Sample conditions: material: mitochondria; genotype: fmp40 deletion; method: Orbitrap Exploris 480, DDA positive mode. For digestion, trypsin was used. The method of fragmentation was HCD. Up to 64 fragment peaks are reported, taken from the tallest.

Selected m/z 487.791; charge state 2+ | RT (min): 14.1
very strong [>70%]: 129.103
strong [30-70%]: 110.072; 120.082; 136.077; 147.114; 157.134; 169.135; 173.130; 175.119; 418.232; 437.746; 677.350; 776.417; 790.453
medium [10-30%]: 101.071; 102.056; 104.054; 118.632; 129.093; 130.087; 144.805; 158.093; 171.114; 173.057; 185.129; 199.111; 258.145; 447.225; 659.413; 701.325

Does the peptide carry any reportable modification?
No, none.

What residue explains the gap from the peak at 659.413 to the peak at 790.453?
The match is methionine (M): gap 131.040, residue mass 131.040.

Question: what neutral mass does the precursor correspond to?
Subtract 1.00728 from the m/z and multiply the result by 2: 973.567 Da.

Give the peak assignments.
| m/z | ion |
|---|---|
| 147.11 | y1 +K |
| 418.23 | y4 +PSS |
| 659.41 | y6 +LK |
| 790.45 | y7 +M |
| 185.13 | b2 +LA |
| 129.10 | y1-H2O |
| 130.09 | y1-NH3 |
| 157.13 | a2 |
| 104.05 | M immonium |

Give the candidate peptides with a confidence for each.
LAMLKPSSK
Confidence in the match: firm, 98%

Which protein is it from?
Coenzyme Q-binding protein COQ10, mitochondrial (COQ10, Q08058), residues 195 to 203.

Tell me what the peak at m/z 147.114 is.
The identity of the m/z 147.114 peak is y1: the last residue (K), charge 1+.